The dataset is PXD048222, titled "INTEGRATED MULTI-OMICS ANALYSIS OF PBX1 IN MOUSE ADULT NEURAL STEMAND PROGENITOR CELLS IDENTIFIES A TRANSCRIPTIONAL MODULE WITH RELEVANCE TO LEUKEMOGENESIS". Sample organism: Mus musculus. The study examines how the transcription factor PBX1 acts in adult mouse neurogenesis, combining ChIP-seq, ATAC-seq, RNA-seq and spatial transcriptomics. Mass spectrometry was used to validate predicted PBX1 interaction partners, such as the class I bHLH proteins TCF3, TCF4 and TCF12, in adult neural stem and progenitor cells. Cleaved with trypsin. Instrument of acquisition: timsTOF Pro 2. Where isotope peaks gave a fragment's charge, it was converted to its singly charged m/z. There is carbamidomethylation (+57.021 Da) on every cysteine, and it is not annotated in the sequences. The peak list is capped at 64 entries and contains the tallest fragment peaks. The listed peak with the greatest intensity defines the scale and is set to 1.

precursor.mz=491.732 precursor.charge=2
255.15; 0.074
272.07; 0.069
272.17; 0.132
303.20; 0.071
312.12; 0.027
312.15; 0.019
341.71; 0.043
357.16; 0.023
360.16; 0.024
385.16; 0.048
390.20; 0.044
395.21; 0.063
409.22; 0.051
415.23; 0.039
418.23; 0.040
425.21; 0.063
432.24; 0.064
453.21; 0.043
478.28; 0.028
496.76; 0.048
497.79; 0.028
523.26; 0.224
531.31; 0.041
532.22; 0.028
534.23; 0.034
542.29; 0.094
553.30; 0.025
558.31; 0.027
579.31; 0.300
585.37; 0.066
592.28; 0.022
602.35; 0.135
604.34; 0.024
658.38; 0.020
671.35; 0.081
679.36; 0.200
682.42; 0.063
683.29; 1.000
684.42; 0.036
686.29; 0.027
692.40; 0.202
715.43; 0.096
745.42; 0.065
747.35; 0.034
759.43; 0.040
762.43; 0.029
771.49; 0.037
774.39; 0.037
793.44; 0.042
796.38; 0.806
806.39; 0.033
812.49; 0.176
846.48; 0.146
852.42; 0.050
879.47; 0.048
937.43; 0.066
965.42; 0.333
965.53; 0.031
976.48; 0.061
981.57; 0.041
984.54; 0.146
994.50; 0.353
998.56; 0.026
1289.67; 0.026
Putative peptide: WLCNFSR
ID confidence: good
Monoisotopic mass: 981.4491 Da
Matched intensity: 35%
Bond coverage: 4 of 6
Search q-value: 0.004
Protein match: Microtubule cross-linking factor 2 (Mtcl2, E1U8D0)
Protein's organism: Mus musculus
Residues the ladder does not order: F5-R7
Identified fragments: a2 272.17, y3 409.22, y4 523.26, y5 683.29, y6 796.38